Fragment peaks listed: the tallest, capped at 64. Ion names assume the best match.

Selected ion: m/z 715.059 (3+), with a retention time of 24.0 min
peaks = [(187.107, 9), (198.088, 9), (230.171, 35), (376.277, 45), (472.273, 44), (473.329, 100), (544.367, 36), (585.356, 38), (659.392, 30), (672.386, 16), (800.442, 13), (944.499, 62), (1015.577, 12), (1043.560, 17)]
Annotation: intact tag 230.171 | y1 376.277 | b2 472.273 | y2 473.329 | y3 544.367 | b3 585.356 | y4 659.392 | b4 672.386 | b5 800.442 | b7 944.499 | a8 1015.577 | b8 1043.560
Top candidate: (tmt)-NQISQSGVQVDVDAPK(tmt) (99%)
Modifications: a TMT 6/10/11-plex tag on the N-terminus and a TMT 6/10/11-plex tag on K16
Molecular formula: C86[13C]8H157N23[15N]2O31
Calculated mass: 2142.1686 Da
Explained intensity: 96%
Backbone bonds with an ion: 10 of 15
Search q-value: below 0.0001
Residues whose order the peaks leave open: N1-Q2, S6-G7, Q9-V12

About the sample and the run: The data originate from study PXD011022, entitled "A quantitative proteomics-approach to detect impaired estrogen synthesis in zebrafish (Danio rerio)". Biological source: Danio rerio. Sample details: material: testis; time: 21 days exposure. The protein sample was treated with trypsin for digestion. Run on Q Exactive.